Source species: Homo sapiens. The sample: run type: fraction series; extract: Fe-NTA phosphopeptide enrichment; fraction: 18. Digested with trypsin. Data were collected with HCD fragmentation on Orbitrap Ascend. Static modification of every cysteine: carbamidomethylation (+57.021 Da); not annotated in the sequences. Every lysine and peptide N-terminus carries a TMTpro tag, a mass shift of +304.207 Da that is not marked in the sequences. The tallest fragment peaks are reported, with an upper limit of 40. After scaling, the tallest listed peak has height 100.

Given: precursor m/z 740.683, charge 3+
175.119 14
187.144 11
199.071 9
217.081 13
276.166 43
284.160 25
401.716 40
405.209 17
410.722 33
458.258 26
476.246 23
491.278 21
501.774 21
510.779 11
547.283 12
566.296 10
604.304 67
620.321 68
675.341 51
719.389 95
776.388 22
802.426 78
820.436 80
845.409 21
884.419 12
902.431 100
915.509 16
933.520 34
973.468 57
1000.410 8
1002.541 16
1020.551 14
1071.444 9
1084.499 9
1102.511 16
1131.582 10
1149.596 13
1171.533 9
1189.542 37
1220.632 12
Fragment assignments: 175.119 y1, 199.071 internal SE-H2O, 217.081 internal SE, 276.166 y2, 405.209 y3, 476.246 y4, 491.278 b2, 547.283 y5, 604.304 y6, 620.321 b3, 675.341 y7, 719.389 b4, 776.388 y8, 802.426 b5-H2O, 820.436 b5, 845.409 y9-H3PO4, 902.431 y10-H3PO4, 915.509 b6-H2O, 933.520 b6, 973.468 y11-H3PO4, 1000.410 y10, 1002.541 b7-H2O, 1020.551 b7, 1071.444 y11, 1102.511 y12-H3PO4, 1131.582 b8-H2O, 1149.596 b8, 1189.542 y13-H3PO4, 1220.632 b9
Best hit: ADEVTLSEAGS[Phospho]TAGAAETR
Assignment confidence: 95%
Next best: nothing close
Mods: phosphorylation on S11
Chemical formula: C81[13C]7H148N23[15N]2O39P
Calculated mass: 2219.0279 Da
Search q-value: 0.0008
Organism: Homo sapiens
Observed mass: 2219.027 Da
Residues the ladder does not order: A1-D2, G10-S11